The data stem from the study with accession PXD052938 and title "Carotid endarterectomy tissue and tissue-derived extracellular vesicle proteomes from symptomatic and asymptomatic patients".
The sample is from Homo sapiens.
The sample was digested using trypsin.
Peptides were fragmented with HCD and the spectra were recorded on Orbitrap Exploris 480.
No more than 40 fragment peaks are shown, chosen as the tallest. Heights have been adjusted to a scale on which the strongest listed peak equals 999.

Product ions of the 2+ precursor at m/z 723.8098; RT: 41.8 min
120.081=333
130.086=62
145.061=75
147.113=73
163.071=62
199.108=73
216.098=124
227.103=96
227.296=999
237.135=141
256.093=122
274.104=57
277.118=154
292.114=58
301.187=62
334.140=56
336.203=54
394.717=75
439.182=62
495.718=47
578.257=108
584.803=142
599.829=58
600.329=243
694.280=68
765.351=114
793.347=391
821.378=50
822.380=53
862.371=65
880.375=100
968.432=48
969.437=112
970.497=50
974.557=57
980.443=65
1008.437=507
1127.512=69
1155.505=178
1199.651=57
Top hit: DSGRDYVSQFEGS
Conf.: 0.99
Modified residues: none
Chemical formula: C60H87N17O25
Mass error: -0.6 ppm
Cleavages seen: 6 of 12
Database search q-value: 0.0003
Protein's organism: Homo sapiens
Observed mass: 1445.605 Da
Cleavage: one end was not made by the enzyme
Marked peaks:
mz,ion
120.081,imm F
145.061,y2-H2O
163.071,y2
274.104,y3-H2O
292.114,y3
334.140,int(FEG)
439.182,y4
495.718,b9-H2O++
578.257,b10++
694.280,b6
765.351,a7
793.347,b7
862.371,b8-H2O
880.375,b8
980.443,a9
1008.437,b9
1127.512,a10
1155.505,b10